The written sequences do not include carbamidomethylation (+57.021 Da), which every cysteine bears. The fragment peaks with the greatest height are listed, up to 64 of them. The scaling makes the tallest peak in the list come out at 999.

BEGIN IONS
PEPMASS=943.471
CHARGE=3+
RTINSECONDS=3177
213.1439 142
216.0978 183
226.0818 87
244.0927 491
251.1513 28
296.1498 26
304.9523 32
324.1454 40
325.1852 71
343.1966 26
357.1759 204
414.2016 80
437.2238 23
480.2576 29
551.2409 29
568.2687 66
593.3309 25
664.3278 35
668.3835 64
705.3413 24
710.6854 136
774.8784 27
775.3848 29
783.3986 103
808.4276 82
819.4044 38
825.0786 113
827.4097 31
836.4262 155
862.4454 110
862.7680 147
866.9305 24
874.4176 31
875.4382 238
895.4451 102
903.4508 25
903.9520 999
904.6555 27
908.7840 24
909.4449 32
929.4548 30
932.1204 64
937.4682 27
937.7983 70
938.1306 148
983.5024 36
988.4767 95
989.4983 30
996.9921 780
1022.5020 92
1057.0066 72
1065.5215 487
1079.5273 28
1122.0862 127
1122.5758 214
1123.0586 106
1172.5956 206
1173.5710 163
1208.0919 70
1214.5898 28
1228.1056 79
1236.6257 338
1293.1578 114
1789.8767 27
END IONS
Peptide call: NEIGATLHWGPSPSQNRWELTHAAR
Estimated confidence: confident
Modified residues: none
Formula: C124H186N40O37
Calculated mass: 2827.3903 Da
Share of listed intensity explained: 79%
Cleavages seen: 11 of 24
Protein: GH16 domain-containing protein (DPMN_188878, A0A9D4DRI8)
Protein positions: 318-342
Precursor neutral mass: 2827.391 Da
Annotation:
a(2)	216.10
b(2)-H2O	226.08
b(2)	244.09
internal LH	251.15
internal HW-CO	296.15
internal HW	324.15
internal IGAT	343.20
b(3)	357.18
b(4)	414.20
y(4)-NH3	437.22
b(6)-H2O	568.27
y(6)	668.38
y(13)-NH3^2	774.88
y(13)-NH3^2 M+1	775.38
y(13)^2	783.40
a(8)	808.43
b(8)-NH3	819.40
b(8)	836.43
y(23)^3	862.45
y(15)-NH3^2	866.93
y(15)^2	875.44
y(16)-NH3^2	895.45
y(16)^2	903.95
precursor-H2O^3	937.47
precursor-NH3^3	937.80
precursor-NH3^3 M+1	938.13
y(8)	983.50
y(17)-NH3^2	988.48
y(17)^2	996.99
b(9)	1022.50
y(18)-NH3^2	1057.01
y(18)^2	1065.52
b(10)	1079.53
y(9)-NH3	1122.58
y(20)^2	1172.60
y(22)-NH3^2	1228.11
y(22)^2	1236.63
y(23)^2	1293.16
y(16)-NH3	1789.88

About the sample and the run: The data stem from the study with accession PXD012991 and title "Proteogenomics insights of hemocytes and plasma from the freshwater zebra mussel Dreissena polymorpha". Source organism: Dreissena polymorpha. Proteolytic enzyme: trypsin. Acquisition instrument: Q Exactive.